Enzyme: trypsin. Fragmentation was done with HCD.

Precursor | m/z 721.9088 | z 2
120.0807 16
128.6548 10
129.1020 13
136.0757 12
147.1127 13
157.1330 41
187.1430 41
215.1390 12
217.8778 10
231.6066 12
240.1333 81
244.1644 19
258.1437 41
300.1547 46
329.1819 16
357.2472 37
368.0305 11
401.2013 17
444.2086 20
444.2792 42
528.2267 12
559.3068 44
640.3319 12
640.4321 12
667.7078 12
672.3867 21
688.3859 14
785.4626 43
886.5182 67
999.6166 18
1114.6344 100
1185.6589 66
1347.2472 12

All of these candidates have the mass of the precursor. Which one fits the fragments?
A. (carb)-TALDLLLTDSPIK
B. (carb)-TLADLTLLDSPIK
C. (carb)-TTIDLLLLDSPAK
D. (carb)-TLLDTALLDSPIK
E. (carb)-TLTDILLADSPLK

Final answer: B, (carb)-TLADLTLLDSPIK. b and y ions with a match: 9 for A, 13 for B, 1 for C, 8 for D and 6 for E.

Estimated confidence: 99%
Peak annotations:
y1: 147.1127
y3: 357.2472
y4: 444.2792
y5: 559.3068
y6: 672.3867
y7: 785.4626
y8: 886.5182
y9: 999.6166
y10: 1114.6344
y11: 1185.6589
b2: 258.1437
b3: 329.1819
b4: 444.2086
y1-H2O: 129.1020
b2-H2O: 240.1333
b6-H2O: 640.3319
int LT-CO: 187.1430
int LT: 215.1390
int LAD: 300.1547
int ADLT: 401.2013